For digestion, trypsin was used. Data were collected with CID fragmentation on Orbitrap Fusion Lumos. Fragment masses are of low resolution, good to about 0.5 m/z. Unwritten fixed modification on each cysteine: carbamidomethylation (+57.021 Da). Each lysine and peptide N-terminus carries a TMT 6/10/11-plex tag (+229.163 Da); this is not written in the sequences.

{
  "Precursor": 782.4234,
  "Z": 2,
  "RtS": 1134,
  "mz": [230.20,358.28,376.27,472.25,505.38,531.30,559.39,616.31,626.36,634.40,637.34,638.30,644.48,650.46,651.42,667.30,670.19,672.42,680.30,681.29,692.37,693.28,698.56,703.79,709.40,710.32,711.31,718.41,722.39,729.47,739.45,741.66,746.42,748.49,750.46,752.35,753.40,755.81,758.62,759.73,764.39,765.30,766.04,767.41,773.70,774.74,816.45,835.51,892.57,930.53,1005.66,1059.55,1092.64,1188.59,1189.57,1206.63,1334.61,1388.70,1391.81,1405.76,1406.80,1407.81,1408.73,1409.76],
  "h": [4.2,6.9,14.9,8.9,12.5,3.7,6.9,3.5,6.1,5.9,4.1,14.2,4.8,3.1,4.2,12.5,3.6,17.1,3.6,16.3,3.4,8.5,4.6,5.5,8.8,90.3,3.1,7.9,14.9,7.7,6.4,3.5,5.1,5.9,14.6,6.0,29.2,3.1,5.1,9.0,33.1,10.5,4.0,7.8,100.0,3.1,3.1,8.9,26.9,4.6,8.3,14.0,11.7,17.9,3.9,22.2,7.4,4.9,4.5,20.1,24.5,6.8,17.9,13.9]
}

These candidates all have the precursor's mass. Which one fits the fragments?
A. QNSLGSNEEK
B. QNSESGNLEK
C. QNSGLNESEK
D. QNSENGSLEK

Chosen: A (QNSLGSNEEK). The b and y ions that match come to 18 for A, 10 for B, 13 for C and 10 for D.

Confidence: 99%
Peak assignments:
mz,ion
773.70,precursor-H2O^2
892.57,y6
1206.63,y9
1188.59,b9
672.42,b4
376.27,y1
1059.55,b8
505.38,y2
1092.64,y8
472.25,b2
835.51,y5
1005.66,y7
729.47,b5
559.39,b3
748.49,y4
634.40,y3
644.48,a4
930.53,b7
531.30,a3
616.31,y3-H2O
816.45,b6